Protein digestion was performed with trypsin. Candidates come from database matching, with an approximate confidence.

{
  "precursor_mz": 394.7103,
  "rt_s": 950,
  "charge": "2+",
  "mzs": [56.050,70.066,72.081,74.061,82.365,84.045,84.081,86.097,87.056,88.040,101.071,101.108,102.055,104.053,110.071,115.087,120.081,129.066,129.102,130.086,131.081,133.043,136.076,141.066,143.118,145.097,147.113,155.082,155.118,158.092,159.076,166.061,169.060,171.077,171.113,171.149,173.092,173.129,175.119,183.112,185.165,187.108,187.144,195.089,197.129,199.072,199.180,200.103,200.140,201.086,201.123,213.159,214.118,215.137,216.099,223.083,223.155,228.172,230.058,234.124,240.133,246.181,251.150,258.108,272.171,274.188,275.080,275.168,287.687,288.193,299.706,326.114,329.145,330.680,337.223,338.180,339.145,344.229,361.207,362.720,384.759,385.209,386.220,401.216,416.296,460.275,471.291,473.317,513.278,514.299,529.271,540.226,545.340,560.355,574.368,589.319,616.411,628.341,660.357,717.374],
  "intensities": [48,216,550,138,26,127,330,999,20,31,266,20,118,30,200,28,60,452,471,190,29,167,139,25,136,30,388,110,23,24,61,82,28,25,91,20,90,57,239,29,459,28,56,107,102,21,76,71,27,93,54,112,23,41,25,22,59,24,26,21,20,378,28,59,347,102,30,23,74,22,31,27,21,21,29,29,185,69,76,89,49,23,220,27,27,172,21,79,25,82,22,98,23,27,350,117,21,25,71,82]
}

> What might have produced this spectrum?
AGAEVDVK
Posterior probability: 0.99

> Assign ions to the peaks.
72.081 is immonium V | 84.045 is immonium E-H2O | 84.081 is immonium K-NH3 | 88.040 is immonium D | 101.071 is a2 | 101.108 is immonium K | 102.055 is immonium E | 129.066 is b2 | 129.102 is y1-H2O | 130.086 is y1-NH3 | 147.113 is y1 | 200.103 is b3 | 228.172 is y2-H2O | 246.181 is y2 | 258.108 is int GAE | 329.145 is b4 | 330.680 is y6²⁺ | 361.207 is y3 | 460.275 is y4 | 589.319 is y5 | 660.357 is y6 | 717.374 is y7

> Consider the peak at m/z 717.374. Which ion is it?
m/z 717.374 corresponds to y7, i.e. the last 7 residues (GAEVDVK), charge 1+.

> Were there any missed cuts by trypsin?
No.